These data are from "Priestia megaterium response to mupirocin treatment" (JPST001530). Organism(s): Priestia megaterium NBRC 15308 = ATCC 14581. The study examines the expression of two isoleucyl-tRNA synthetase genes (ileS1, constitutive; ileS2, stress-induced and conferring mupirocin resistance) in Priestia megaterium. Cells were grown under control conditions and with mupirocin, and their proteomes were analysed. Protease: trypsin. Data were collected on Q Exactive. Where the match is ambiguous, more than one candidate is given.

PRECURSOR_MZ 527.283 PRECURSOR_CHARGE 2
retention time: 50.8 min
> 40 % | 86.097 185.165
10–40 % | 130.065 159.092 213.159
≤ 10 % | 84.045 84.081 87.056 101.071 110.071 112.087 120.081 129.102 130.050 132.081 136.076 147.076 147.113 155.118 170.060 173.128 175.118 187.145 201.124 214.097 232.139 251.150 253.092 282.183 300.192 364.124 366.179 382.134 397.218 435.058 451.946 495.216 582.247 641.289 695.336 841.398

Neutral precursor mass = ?
Neutral mass = 2 × (m/z − 1.00728) = 1052.551 Da.

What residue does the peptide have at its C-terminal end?
Glutamine (Q).

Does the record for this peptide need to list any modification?
No.

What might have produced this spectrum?
VLSLEDHLQ
Confidence: good

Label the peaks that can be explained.
86.10 [Imm-L/I]; 185.17 [a2]; 213.16 [b2]; 173.13 [internal-LS-CO]; 110.07 [Imm-H]; 201.12 [internal-LS]; 84.05 [Imm-E-H2O]; 130.05 [y1-NH3]; 101.07 [Imm-Q]; 397.22 [y3]; 147.08 [y1]; 282.18 [b3-H2O]; 251.15 [internal-HL]; 253.09 [internal-DH]; 841.40 [y7]; 382.13 [internal-EDH]; 366.18 [internal-DHL]; 641.29 [y5]; 300.19 [b3]; 495.22 [y4-NH3]; 364.12 [internal-EDH-H2O]

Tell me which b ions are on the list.
b2 and b3.

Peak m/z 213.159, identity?
The peak at m/z 213.159 comes from b2, that is, the first 2 residues (VL), charge 1+.

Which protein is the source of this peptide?
CheW-like domain protein (BG04_1086, A0A0B6ALV0), residues 134 to 142.

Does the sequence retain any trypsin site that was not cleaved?
No.